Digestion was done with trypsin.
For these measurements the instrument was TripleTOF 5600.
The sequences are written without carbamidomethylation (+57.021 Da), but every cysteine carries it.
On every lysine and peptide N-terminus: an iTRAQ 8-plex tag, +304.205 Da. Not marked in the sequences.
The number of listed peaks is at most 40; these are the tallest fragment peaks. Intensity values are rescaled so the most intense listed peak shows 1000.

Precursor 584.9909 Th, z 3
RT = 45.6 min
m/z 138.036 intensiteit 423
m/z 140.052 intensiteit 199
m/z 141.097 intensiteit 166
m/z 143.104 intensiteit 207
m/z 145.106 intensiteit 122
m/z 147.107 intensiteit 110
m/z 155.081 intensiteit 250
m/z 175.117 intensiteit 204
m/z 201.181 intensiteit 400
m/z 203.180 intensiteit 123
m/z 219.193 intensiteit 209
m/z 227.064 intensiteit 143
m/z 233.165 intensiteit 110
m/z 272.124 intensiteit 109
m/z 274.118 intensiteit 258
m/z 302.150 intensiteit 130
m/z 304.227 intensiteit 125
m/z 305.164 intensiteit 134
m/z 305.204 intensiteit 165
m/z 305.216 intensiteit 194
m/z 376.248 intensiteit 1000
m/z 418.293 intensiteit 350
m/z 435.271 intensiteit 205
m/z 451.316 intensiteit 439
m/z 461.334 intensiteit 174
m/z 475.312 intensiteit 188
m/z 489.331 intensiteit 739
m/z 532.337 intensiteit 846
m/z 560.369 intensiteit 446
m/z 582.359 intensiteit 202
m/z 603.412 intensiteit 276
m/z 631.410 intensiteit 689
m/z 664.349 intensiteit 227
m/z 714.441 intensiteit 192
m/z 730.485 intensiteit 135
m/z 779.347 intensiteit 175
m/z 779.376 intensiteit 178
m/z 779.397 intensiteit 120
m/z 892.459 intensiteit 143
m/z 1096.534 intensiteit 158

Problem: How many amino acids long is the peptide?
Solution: It has 13 residues.

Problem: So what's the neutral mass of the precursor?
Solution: Subtract 1.00728 from the m/z and multiply the result by 3: 1751.951 Da.

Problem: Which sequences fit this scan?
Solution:
  ALAPGFLDNDLFR - 0.99

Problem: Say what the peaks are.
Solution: 175.117 (y1), 302.150 (int(PGF)), 305.164 (y2-NH3), 376.248 (b1), 435.271 (y3), 461.334 (a2), 489.331 (b2), 560.369 (b3), 664.349 (y5), 714.441 (b5), 779.376 (y6), 892.459 (y7), 1096.534 (y9)

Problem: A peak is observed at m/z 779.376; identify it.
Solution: The peak at m/z 779.376 is assigned to y6, which represents the last 6 residues (DNDLFR), charge 1+.

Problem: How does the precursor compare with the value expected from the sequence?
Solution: Against the calculated m/z of 584.9911, the error is -0.3 ppm.

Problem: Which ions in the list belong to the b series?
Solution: b1, b2, b3 and b5.

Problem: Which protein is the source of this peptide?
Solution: phospholipid:diacylglycerol acyltransferase (Ahy_B09g095821, A0A444XGI9), residues 332 to 344 (not unique: other genes encoding it, 2).